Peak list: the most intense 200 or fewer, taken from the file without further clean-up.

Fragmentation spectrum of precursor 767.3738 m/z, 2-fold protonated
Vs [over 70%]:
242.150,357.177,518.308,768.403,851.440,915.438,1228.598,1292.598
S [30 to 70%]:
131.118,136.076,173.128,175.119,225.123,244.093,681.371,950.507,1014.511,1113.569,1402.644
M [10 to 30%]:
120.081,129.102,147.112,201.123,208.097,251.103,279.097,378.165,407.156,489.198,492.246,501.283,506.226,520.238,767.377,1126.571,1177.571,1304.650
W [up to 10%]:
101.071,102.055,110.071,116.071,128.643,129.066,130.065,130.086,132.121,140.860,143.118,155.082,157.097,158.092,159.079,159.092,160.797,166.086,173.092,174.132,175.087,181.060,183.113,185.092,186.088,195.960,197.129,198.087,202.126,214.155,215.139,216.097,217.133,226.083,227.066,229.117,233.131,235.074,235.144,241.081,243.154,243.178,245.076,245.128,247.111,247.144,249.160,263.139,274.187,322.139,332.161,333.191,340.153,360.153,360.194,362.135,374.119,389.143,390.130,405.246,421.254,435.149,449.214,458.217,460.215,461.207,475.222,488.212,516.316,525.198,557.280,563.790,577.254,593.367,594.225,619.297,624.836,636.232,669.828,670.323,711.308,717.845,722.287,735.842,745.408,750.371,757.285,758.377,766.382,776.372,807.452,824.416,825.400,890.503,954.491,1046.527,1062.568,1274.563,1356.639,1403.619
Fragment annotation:
- imm Q, 101.071
- imm F, 120.081
- imm Y, 136.076
- y1-NH3, 158.092
- y1, 175.119
- a2, 214.155
- int(QD-CO), 216.097
- int(PF-CO), 217.133
- b2-NH3, 225.123
- int(M[+15.9949]S), 235.074
- int(YV-CO), 235.144
- b2, 242.150
- b2 isotope, 243.154
- int(QD), 244.093
- int(PF), 245.128
- int(VM[+15.9949]), 247.111
- int(FV), 247.144
- int(SY), 251.103
- int(YV), 263.139
- y2, 274.187
- int(DY), 279.097
- b3-NH3, 340.153
- b3, 357.177
- int(DYV), 378.165
- int(QDY), 407.156
- y3, 421.254
- y7-H2O(2+), 449.214
- a4, 492.246
- y4-NH3, 501.283
- int(QDYV), 506.226
- y4, 518.308
- b4, 520.238
- int(DYVM[+15.9949]), 525.198
- y5, 681.371
- parent(2+), 767.377
- y7-CH4SO, 851.440
- y7, 915.438
- y8-CH4SO, 950.507
- y8, 1014.511
- y9-CH4SO, 1113.569
- y9, 1177.571
- y10-CH4SO, 1228.598
- y10, 1292.598
- y11-H2O, 1402.644
- y11-NH3, 1403.619
Likeliest peptide: IQDYVM[+15.9949]SYPFVR (prob. 99%)
Elemental formula: C71H104N16O20S
Calculated mass: 1532.7334 Da
Precursor mass error: -0.2 ppm
Protein match: Trifunctional enzyme subunit alpha, mitochondrial (hadhab, A3KMH5)
Protein positions: 268-279
Protein's organism: Danio rerio

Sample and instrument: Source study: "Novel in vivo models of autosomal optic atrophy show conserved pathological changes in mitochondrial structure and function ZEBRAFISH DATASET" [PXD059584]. Organism of origin: Danio rerio. Sample details: material: larval heads. The peptides result from digestion with trypsin. Spectra from Q Exactive. Fragment peaks have been charge-reduced to 1+ wherever their charge could be determined.